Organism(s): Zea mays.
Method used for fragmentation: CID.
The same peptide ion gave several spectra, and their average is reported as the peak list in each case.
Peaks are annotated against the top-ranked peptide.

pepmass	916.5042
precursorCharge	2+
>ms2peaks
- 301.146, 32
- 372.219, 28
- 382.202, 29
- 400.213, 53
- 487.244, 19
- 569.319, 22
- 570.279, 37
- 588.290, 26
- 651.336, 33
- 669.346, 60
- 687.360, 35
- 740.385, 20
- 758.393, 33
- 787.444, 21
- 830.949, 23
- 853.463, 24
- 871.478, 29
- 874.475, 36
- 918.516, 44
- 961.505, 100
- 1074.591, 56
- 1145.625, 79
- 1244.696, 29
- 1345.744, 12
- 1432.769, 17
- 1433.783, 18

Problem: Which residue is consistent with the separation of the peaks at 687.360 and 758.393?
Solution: They sit 71.033 apart, and that matches alanine (A) (residue mass 71.037).

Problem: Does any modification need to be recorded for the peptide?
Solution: Nope.

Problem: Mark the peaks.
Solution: y9 (961.505) | y11 (1145.625) | b8-H2O (669.346) | y10 (1074.591) | b5 (400.213) | b7-H2O (570.279) | y8 (874.475) | b8 (687.360) | b9 (758.393) | b4 (301.146) | b5-H2O (382.202) | y12 (1244.696) | b10 (871.478) | a5 (372.219) | b7 (588.290) | b10-H2O (853.463) | y7 (787.444) | b9-H2O (740.385) | b6 (487.244) | y14 M+1 (1433.783) | y14 (1432.769) | y13 (1345.744)

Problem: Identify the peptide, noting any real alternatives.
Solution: TAAGVSTVALSSDLDVVVK - 0.99

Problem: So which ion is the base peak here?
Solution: Identity of m/z 961.505: y9 - the last 9 residues (SSDLDVVVK), charge 1+.

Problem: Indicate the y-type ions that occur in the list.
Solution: y7, y8, y9, y10, y11, y12, y13 and y14.

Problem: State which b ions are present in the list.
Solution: b4, b5, b6, b7, b8, b9 and b10.

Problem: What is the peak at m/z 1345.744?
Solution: The annotation at m/z 1345.744 is y13, which stands for the last 13 residues (TVALSSDLDVVVK), charge 1+.